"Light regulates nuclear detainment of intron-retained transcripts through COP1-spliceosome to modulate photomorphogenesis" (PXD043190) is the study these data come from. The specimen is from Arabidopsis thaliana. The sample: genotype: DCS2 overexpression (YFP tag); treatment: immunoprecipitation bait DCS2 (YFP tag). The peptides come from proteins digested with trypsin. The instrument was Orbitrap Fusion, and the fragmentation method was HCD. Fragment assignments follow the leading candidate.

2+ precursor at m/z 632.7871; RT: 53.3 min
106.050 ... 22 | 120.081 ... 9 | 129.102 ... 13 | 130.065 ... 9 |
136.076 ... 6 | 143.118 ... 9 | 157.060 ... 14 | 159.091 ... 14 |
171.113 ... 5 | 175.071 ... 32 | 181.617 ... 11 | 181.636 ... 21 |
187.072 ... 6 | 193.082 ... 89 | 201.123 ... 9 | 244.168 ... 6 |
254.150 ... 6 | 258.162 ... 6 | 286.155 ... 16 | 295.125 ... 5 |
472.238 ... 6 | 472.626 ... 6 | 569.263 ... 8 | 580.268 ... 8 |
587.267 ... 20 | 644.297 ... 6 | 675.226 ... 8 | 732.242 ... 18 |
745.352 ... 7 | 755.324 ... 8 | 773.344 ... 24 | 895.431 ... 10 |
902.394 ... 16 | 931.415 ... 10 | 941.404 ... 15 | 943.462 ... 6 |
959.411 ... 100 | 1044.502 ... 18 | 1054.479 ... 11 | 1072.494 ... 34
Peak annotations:
ion	m/z
y1 +S	106.050
y2 +S	193.082
b4	472.238
b5 +D	587.267
b6 +W	773.344
b7 +E	902.394
b8 +G	959.411
b9 +I	1072.494
b10^2 +S	580.268
y2-H2O	175.071
b5-H2O	569.263
b8-H2O	941.404
b9-H2O	1054.479
a6	745.352
a8	931.415
a9	1044.502
GI-CO internal	143.118
GI internal	171.113
EG internal	187.072
IS internal	201.123
imm. W	159.091
Peptide: KVDEDWEGISS
ID confidence: high
Lower-ranked matches: none
Chemical formula: C54H81N13O22
Theoretical neutral mass: 1263.5619 Da
Bond coverage: 7 of 10
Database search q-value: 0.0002
Neutral mass: 1263.560 Da
Termini: one end was not made by the enzyme